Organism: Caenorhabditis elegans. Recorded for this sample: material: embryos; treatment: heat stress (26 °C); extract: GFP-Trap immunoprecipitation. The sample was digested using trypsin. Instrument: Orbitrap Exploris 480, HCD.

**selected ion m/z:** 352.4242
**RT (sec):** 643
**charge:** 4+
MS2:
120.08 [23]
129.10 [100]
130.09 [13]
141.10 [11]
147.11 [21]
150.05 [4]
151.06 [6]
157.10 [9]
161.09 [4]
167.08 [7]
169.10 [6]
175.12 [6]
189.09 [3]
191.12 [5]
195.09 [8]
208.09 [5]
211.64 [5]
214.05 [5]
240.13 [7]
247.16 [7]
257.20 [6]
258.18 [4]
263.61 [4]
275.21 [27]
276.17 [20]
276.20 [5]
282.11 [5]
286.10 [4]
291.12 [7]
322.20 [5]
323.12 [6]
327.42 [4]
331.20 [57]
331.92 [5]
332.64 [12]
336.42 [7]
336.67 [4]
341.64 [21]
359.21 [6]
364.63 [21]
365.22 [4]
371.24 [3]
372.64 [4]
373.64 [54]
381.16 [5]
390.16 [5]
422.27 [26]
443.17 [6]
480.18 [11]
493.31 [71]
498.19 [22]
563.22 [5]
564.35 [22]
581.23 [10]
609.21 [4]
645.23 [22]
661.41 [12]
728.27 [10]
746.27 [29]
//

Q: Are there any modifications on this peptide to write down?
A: Yes. Modification list: oxidation on M2.

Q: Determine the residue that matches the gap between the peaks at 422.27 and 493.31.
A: The observed gap, 71.04, agrees with the residue mass of alanine (A), 71.04.

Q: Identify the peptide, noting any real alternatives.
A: TM[+15.9949]GHTSDPAAFKK (99%)

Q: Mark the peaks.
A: {"120.08": "Imm-F", "129.10": "y1-H2O+", "130.09": "y1-NH3+", "141.10": "int(PA-CO)", "147.11": "y1+", "161.09": "int(TS-CO)", "169.10": "int(PA)", "189.09": "int(TS)", "195.09": "int(GH)", "211.64": "y3++", "240.13": "int(PAA)", "247.16": "y4++", "257.20": "y2-H2O+", "258.18": "y2-NH3+", "263.61": "b5-H2O++", "275.21": "y2+", "276.17": "int(FK)", "331.20": "y6++", "336.42": "prec-CH4SO++++", "336.67": "prec-CH4SO++++ M+1", "364.63": "b7-H2O++", "373.64": "b7++", "422.27": "y3+", "443.17": "b4+", "493.31": "y4+", "564.35": "y5+", "661.41": "y6+", "728.27": "b7-H2O+", "746.27": "b7+"}

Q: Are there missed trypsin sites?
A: 1, namely after K12.